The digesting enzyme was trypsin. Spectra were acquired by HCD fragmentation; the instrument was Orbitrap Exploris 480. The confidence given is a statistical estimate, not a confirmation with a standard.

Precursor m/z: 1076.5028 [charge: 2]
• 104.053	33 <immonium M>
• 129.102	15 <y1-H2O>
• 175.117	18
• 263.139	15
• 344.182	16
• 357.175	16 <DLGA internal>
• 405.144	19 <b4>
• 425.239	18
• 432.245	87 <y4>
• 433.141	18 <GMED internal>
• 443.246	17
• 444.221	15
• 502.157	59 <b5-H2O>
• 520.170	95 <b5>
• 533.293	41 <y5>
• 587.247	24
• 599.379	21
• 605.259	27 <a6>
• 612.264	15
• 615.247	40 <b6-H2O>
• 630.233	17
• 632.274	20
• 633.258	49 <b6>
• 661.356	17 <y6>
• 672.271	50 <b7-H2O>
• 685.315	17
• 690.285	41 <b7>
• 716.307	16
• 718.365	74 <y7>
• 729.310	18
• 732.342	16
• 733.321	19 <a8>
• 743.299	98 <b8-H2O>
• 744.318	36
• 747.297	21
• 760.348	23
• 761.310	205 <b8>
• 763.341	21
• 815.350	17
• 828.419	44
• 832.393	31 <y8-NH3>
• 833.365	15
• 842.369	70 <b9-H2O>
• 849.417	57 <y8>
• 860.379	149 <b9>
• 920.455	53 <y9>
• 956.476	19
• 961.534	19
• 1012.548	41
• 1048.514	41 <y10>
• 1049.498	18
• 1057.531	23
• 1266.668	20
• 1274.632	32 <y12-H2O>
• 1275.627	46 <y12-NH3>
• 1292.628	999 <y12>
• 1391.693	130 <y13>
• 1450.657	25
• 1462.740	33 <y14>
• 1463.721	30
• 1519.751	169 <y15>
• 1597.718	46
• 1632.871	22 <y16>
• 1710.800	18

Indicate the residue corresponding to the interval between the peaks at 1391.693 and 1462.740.
Observed 71.047, residue mass 71.037, matched to alanine (A).

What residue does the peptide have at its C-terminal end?
Residue: lysine (K).

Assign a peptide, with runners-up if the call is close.
SGMEDLGAVPFQAMGQTPSTK
Probability: 0.99
Other possibilities: nothing close

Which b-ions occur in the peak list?
b4, b5, b6, b7, b8 and b9.

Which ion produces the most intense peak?
That's y12 at m/z 1292.628, in other words the last 12 residues (PFQAMGQTPSTK), charge 1+.